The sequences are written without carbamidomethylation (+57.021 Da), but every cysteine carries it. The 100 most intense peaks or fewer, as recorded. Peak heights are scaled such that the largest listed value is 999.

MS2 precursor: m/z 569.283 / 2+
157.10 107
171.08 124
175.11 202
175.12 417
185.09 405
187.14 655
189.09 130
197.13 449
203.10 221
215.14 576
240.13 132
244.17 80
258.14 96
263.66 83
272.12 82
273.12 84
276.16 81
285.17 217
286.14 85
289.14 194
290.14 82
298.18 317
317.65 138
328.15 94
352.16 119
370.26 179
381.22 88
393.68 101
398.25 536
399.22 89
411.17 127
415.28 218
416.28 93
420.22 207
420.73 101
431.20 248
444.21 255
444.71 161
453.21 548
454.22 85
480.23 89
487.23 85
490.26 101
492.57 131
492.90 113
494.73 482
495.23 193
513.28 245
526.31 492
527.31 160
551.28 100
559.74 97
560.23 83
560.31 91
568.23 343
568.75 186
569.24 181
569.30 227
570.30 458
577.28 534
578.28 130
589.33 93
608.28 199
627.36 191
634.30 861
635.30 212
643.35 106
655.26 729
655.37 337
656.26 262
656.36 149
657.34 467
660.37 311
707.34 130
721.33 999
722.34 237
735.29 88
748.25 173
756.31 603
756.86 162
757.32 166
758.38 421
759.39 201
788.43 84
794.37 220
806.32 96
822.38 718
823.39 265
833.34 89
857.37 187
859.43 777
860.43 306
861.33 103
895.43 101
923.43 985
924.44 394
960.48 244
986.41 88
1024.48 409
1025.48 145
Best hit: ITTTSGPGTM[Oxidation]R
How sure: 99%
Intensity explained: 44%; Bond coverage: 8 of 10; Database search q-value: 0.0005; Protein: Ferredoxin oxidoreductase alpha subunit (forA1, O67254); Position in protein: 105-115; Taxon: Aquifex aeolicus; Measured neutral mass: 1136.551 Da
Peak annotations:
y7: 721.33
y9: 923.43
y6: 634.30
y9-CH4SO: 859.43
y8: 822.38
a2: 187.14
b2: 215.14
y9-H2O++: 453.21
y5: 577.28
y6-CH4SO: 570.30
b2-H2O: 197.13
y8-CH4SO: 758.38
y1: 175.12
y10: 1024.48
b3-H2O: 298.18
y9-CH4SO iso1: 860.43
y5-CH4SO: 513.28
y7 iso1: 722.34
y6 iso1: 635.30
y5++: 289.14
y10 iso1: 1025.48
y6++: 317.65
y5 iso1: 578.28
y7-H2O++: 352.16
y4: 480.23
b4-H2O: 399.22

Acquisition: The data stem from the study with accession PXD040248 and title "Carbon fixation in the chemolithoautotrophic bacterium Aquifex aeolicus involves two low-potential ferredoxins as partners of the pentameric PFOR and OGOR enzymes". Sampled organism(s): Aquifex aeolicus. Proteolytic enzyme: trypsin. For these measurements the instrument was Q Exactive and fragmentation was done by HCD.